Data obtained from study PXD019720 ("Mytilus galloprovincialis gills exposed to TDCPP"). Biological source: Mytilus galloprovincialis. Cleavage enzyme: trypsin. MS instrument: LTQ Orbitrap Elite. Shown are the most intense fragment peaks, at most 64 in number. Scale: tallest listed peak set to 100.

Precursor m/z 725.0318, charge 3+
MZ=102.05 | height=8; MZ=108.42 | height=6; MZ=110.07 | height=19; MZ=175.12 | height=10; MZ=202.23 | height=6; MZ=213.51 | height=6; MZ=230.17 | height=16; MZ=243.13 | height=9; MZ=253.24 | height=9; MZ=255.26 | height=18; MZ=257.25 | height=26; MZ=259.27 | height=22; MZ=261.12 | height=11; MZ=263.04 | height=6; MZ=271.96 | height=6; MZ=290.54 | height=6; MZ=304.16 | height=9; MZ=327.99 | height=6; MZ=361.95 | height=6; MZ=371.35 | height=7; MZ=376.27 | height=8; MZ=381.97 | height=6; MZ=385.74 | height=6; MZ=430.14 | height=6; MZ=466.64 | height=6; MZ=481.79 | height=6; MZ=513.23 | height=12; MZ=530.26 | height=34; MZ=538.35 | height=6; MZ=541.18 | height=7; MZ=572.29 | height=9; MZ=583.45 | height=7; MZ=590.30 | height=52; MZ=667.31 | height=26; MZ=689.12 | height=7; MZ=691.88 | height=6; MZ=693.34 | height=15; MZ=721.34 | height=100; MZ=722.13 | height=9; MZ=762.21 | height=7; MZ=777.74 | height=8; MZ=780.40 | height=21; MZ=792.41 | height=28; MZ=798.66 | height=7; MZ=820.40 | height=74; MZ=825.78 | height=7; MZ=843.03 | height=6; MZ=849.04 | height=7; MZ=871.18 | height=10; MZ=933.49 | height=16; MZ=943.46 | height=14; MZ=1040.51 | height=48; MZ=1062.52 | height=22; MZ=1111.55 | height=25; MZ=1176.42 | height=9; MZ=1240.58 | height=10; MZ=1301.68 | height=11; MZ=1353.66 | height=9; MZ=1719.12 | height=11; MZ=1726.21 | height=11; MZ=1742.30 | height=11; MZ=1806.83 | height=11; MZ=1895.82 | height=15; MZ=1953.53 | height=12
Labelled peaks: 175.12 -> y1 +R; 304.16 -> y2 +E; 530.26 -> y4 +PE; 667.31 -> y5 +H; 780.40 -> y6 +L; 943.46 -> y7 +Y; 1040.51 -> y8 +P; 1111.55 -> y9 +A; 1353.66 -> y11 +LE; 590.30 -> b4; 721.34 -> b5 +M; 820.40 -> b6 +V; 933.49 -> b7 +L; 1062.52 -> b8 +E; 513.23 -> y4-NH3; 572.29 -> b4-H2O; 693.34 -> a5; 792.41 -> a6; 243.13 -> LE internal; 261.12 -> PY internal; 102.05 -> imm(E); 110.07 -> imm(H); 230.17 -> whole tag
Best hit: [+229.1629]-SDGTMVLEAPYLHPEER (confident)
Monoisotopic mass: 2172.0724 Da
Error: +0.5 ppm
Backbone bonds with an ion: 12 of 16
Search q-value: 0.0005